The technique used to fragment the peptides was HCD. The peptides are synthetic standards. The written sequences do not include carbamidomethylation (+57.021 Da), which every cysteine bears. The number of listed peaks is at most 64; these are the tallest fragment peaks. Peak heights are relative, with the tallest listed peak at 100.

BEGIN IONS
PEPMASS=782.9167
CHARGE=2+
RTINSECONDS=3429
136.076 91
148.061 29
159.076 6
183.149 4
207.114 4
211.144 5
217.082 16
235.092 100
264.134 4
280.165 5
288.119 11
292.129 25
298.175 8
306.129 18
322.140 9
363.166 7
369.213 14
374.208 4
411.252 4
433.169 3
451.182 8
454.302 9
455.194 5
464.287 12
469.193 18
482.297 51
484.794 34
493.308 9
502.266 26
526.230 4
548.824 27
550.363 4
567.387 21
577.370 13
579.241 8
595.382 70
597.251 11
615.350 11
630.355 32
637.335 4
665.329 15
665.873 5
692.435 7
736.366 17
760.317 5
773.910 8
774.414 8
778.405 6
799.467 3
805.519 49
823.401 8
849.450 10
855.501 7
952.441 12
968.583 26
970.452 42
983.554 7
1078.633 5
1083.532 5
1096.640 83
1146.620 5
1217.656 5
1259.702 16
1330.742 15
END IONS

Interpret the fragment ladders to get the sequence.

The uncharged mass of the precursor at m/z 782.9167 (2+) is 1563.819 Da.

Starting from water plus a proton (19.018), the y series reads from the C-terminus:
y1 148.061: +129.043 = E
y2 235.092: +87.031 = S
y3 306.129: +71.037 = A
y4 469.193: +163.064 = Y
y5 597.251: +128.058 = Q
y6 760.317: +163.066 = Y
y8 970.452: +210.135 = a gap that may be L/I + P (this step gives no order)
y9 1083.532: +113.080 = L/I
Intact peptide (MH+) less the final y ion: 481.29 = an unresolved gap

b ions: N-terminus first, starting mass one proton (1.007):
b2 211.144: +210.137 = a gap that may be L/I + P (this step gives no order)
b3 298.175: +87.031 = S
b5 482.297: +184.122 = a gap that may be A + L/I (this step gives no order)
b6 595.382: +113.085 = L/I
b7 692.435: +97.053 = P
b8 805.519: +113.084 = L/I
b9 968.583: +163.064 = Y
b10 1096.640: +128.057 = Q
b11 1259.702: +163.062 = Y
b12 1330.742: +71.040 = A
Step from the last b ion to MH+ less water: 216.07 = a gap that may be D + T, or E + S (this step gives no order)

These singly charged ions give only part of the sequence: [210.137]S[184.122]LPLYQYASE. L = Leu or Ile.

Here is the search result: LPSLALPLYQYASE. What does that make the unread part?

LP accounts for the 210.137 gap (calc. 210.137).
LA accounts for the 184.122 gap (calc. 184.121).
Peptide mass: 1563.818 Da (calculated).

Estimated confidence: 98%
Peak labels:
| m/z | ion |
|---|---|
| 136.076 | imm Y |
| 148.061 | y_1 |
| 159.076 | internal-AS |
| 183.149 | a_2 |
| 211.144 | b_2 |
| 217.082 | y_2-H2O |
| 235.092 | y_2 |
| 264.134 | internal-YQ-CO |
| 280.165 | b_3-H2O |
| 288.119 | y_3-H2O |
| 292.129 | internal-YQ |
| 298.175 | b_3 |
| 306.129 | y_3 |
| 322.140 | internal-YAS |
| 363.166 | internal-QYA |
| 369.213 | internal-PSLA |
| 374.208 | internal-PLY |
| 451.182 | y_4-H2O |
| 454.302 | a_5 |
| 455.194 | internal-YQY |
| 464.287 | b_5-H2O |
| 469.193 | y_4 |
| 482.297 | b_5 |
| 502.266 | internal-PLYQ |
| 526.230 | internal-YQYA |
| 567.387 | a_6 |
| 577.370 | b_6-H2O |
| 579.241 | y_5-H2O |
| 595.382 | b_6 |
| 597.251 | y_5 |
| 665.329 | internal-PLYQY |
| 692.435 | b_7 |
| 736.366 | internal-PLYQYA |
| 760.317 | y_6 |
| 773.910 | precursor-H2O²⁺ |
| 774.414 | precursor-H2O²⁺ isotope |
| 805.519 | b_8 |
| 952.441 | y_8-H2O |
| 968.583 | b_9 |
| 970.452 | y_8 |
| 1078.633 | b_10-H2O |
| 1083.532 | y_9 |
| 1096.640 | b_10 |
| 1259.702 | b_11 |
| 1330.742 | b_12 |